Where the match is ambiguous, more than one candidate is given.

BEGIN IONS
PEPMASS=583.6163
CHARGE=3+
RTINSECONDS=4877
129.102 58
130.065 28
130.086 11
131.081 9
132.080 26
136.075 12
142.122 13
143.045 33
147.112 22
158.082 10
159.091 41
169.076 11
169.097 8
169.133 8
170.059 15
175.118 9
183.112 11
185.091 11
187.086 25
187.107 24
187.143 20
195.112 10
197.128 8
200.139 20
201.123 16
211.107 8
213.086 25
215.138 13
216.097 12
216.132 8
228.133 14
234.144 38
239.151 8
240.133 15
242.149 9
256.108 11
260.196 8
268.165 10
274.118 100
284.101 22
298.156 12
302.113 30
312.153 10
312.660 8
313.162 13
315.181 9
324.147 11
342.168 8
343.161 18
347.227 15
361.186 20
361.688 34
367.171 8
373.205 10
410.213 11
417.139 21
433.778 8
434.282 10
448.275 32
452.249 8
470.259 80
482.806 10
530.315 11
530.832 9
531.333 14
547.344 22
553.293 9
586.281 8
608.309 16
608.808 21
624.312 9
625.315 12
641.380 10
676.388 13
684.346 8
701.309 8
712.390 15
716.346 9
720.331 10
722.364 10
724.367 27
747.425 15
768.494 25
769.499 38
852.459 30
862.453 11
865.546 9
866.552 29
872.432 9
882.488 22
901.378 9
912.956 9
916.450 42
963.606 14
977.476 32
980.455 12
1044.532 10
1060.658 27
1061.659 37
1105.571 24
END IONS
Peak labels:
129.102  y1-H2O
130.086  y1-NH3
147.112  y1
159.091  immonium W
216.132  y2-H2O
234.144  y2
274.118  a2
284.101  b2-H2O
302.113  b2
343.161  int DVQ
347.227  y3
417.139  b3
448.275  y4
530.315  y5-NH3
547.344  y5
553.293  y10^2
608.309  y11-H2O^2
608.808  y11-NH3^2
676.388  y6
724.367  y13^2
747.425  y7
862.453  y8
977.476  y9
1105.571  y10
Proposed peptide: DWDVQKDDAEVTLSK
Conf.: 99%
Mods: none
Monoisotopic mass: 1747.8265 Da
Precursor error: +0.3 ppm
Bond coverage: 12 of 14
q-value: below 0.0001
Protein: Uncharacterized protein (MEDL_16221, A0A8S3QWV2)
Location: 114-128
Organism: Mytilus edulis
Observed mass: 1747.827 Da

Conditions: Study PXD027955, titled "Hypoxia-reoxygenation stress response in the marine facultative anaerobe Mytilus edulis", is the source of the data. Taxon: Mytilus edulis. Conditions of this sample: material: digestive gland mitochondria; extract: phosphoprotein enrichment; treatment: normoxic control. Protein cleavage by trypsin. Data acquired on Q Exactive.